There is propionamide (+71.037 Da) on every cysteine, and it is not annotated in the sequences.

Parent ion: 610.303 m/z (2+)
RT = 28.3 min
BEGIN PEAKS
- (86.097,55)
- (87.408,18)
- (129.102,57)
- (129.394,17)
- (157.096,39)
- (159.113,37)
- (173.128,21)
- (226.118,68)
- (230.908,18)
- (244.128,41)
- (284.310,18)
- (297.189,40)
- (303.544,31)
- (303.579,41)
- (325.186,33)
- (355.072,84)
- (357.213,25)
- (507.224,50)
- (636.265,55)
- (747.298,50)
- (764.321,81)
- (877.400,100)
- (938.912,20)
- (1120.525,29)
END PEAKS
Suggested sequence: VGSVLQEGCEK
Confidence: 0.99
Competing matches: n/a
Modified residues: only the fixed ones
Calculated monoisotopic mass: 1218.5914 Da
Bond coverage: 7 of 10
Precursor neutral mass: 1218.591 Da
Order not fixed by the main ion series: G8-K11
Identified fragments: y_7 (877.400); y_6 (764.321); b_3-H2O (226.118); a_2 (129.102); y_5 (636.265); imm(L/I) (86.097); y_4 (507.224); y_6-NH3 (747.298); b_3 (244.128); b_2 (157.096); b_4-H2O (325.186); y_10 (1120.525); int(GSVL) (357.213)

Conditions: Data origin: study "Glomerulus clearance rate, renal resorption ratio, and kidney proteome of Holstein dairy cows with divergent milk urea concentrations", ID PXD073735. Taxon: Bos taurus. Experimental condition: strain: German Holstein; material: kidney cortex and medulla; medium: total mixed ration, 15% crude protein. Enzymatic digestion was performed using trypsin. The instrument used was Q Exactive HF.